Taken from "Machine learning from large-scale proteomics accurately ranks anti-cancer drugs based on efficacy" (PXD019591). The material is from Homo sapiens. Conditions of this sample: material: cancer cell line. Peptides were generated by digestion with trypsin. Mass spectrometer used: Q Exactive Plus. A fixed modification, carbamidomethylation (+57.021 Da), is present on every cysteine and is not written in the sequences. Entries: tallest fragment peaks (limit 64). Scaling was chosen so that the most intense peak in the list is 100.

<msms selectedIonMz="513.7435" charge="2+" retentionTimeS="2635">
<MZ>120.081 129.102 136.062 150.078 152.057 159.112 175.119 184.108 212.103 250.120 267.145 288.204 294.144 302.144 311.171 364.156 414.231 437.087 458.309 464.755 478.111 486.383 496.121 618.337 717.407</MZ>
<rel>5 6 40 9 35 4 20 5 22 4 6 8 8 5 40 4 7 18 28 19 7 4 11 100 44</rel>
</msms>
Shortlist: {"T[Phospho]QVCGILR": "99%"}
PTMs: phosphorylation on T1 | Mass error: -0.5 ppm | Bond coverage: 5 of 7 | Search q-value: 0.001 | Taxon: Homo sapiens | Observed mass: 1025.472 Da | Order not shown by the fragments: T1-Q2, G5-I6
Matched peaks: 175.119 is y1; 212.103 is b2-98; 288.204 is y2; 311.171 is b3-98; 458.309 is y4; 464.755 is prec-98(2+); 618.337 is y5; 717.407 is y6